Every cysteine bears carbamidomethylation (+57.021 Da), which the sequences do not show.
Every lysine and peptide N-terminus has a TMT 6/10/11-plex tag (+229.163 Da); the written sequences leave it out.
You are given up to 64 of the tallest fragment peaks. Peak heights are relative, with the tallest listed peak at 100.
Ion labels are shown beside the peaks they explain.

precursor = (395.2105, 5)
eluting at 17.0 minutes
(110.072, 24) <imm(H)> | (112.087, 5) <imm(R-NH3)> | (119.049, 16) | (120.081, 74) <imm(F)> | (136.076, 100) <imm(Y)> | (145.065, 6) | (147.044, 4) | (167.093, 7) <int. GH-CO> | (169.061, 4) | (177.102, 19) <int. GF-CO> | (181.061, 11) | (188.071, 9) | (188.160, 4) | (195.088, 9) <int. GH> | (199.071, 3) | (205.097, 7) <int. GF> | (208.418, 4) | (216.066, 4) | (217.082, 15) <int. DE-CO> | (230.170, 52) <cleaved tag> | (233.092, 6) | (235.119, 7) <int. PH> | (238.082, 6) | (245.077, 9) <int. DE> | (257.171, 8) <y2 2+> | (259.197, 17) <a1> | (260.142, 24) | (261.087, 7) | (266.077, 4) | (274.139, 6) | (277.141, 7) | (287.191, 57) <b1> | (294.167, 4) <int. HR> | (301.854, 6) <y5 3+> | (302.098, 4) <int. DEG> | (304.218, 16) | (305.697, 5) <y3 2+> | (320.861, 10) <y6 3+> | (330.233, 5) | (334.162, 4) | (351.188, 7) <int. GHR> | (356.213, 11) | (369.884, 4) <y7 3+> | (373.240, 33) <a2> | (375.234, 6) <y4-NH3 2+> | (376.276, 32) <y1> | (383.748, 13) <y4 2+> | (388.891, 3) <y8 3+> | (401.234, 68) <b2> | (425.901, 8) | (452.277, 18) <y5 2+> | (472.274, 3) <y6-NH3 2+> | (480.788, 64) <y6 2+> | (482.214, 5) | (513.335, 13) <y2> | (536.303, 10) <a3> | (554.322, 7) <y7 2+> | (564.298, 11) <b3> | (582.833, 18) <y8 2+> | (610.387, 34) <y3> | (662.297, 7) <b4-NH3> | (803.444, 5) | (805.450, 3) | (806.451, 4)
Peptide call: GNYDEGFGHRPHK - 99%
Modified residues: only the fixed ones
Error: +2.2 ppm
Matched intensity: 81%
Bond coverage: 11 of 12
Source protein: LIM domain and actin-binding protein 1 (LIMA1, Q9UHB6)
Protein positions: 450-462
Precursor neutral mass: 1971.016 Da
Order not fixed by the main ion series: D4-E5

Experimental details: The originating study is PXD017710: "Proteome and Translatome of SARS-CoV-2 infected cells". The sample was sourced from Homo sapiens. Sample conditions: run type: fraction series; material: cells; fraction: 3. Proteins were cut into peptides with trypsin. The peptide ions were fragmented by HCD; the mass spectrometer was Q Exactive HF.